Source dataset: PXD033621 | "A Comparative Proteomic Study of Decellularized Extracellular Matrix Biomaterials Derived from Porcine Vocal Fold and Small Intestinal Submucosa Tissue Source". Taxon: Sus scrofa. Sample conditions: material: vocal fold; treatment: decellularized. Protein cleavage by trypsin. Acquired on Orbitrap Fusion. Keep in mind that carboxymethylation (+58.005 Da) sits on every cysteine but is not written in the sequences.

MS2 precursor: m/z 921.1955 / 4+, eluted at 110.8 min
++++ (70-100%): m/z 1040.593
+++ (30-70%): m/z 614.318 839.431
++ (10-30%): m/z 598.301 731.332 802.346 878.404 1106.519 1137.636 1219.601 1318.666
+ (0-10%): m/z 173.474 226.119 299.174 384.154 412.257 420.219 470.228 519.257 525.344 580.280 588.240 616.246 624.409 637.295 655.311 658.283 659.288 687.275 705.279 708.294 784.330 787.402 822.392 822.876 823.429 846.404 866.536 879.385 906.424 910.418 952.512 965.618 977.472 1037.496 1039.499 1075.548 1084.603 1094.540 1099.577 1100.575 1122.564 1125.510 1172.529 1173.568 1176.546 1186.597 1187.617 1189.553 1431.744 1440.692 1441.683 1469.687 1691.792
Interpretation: TGDAGPVGPPGP(+15.99)P(+15.99)GPPGPPGPPSGGFDFSFLPQPP(+15.99)QEK
Confidence: less likely, 25%
Runners-up: TGDAGPVGPP(+15.99)GP(+15.99)PGPPGPPGPPSGGFDFSFLPQPP(+15.99)QEK - less likely, 5%
Too few site-determining ions to place the modification firmly.
Observed mass: 3680.753 Da
Peak identities for the leading candidate: y5 at 614.318, y7 at 839.431, y7++ at 420.219, y8 at 952.512, y9 at 1099.577, y10 at 1186.597, b8 at 655.311, b11 at 906.424, b14 at 1189.553, b17 at 1440.692, b20 at 1691.792, y7-NH3 at 822.392, y15-H2O++ at 846.404, b5-H2O at 384.154, b7-H2O at 580.280, b8-H2O at 637.295, internal AGP at 226.119, internal P(+15.99)GPPGP at 519.257, y9 iso1 at 1100.575, b17 iso1 at 1441.683